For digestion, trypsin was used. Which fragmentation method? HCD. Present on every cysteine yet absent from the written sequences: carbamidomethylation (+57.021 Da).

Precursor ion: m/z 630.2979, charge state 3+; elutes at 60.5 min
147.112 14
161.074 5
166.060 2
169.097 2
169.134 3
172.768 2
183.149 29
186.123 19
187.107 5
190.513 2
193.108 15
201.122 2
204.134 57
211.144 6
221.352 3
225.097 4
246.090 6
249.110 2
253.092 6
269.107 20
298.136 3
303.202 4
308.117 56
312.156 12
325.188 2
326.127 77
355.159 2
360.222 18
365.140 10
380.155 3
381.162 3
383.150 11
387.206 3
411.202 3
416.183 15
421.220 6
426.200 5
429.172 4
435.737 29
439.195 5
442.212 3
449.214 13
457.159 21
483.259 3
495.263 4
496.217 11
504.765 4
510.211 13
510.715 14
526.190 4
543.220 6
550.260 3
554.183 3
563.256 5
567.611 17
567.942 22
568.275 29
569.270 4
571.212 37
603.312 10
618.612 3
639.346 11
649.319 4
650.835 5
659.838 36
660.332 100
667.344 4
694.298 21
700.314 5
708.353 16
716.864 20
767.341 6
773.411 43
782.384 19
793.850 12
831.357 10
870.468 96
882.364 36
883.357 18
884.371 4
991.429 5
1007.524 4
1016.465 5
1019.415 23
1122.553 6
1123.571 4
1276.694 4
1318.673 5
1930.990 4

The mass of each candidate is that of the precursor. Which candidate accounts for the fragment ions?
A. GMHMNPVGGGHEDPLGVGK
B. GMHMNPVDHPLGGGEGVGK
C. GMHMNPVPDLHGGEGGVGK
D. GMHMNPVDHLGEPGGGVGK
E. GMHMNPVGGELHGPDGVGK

Candidate B: GMHMNPVDHPLGGGEGVGK. Matched b and y fragment ions: 14 for A, 23 for B, 15 for C, 19 for D and 14 for E.

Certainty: near certain
Peak identities:
147.112 y(1)
161.074 a(2)
183.149 PL-CO internal
186.123 y(2)-H2O
187.107 y(2)-NH3
204.134 y(2)
211.144 PL internal
225.097 DH-CO internal
246.090 MN internal
253.092 DH internal
269.107 MH internal
298.136 a(3)
303.202 y(3)
308.117 b(3)-H2O
312.156 PVD internal
325.188 PLGG internal
326.127 b(3)
360.222 y(4)
383.150 HMN internal
387.206 y(9)++
426.200 NPVD internal
435.737 y(10)++
442.212 MNPV internal
449.214 PVDH internal
495.263 y(11)-H2O++
510.211 b(9)++
510.715 b(9)++ M+1
554.183 b(5)-NH3
567.611 y(17)+++
567.942 y(17)+++ M+1
568.275 y(17)+++ M+2
571.212 b(5)
603.312 y(7)
650.835 y(14)-H2O++
659.838 y(14)++
660.332 y(8)
708.353 y(15)-NH3++
716.864 y(15)++
767.341 b(7)
773.411 y(9)
782.384 y(16)++
793.850 b(16)++
870.468 y(10)
882.364 b(8)
991.429 a(9)
1007.524 y(11)
1019.415 b(9)
1122.553 y(12)
1318.673 y(14)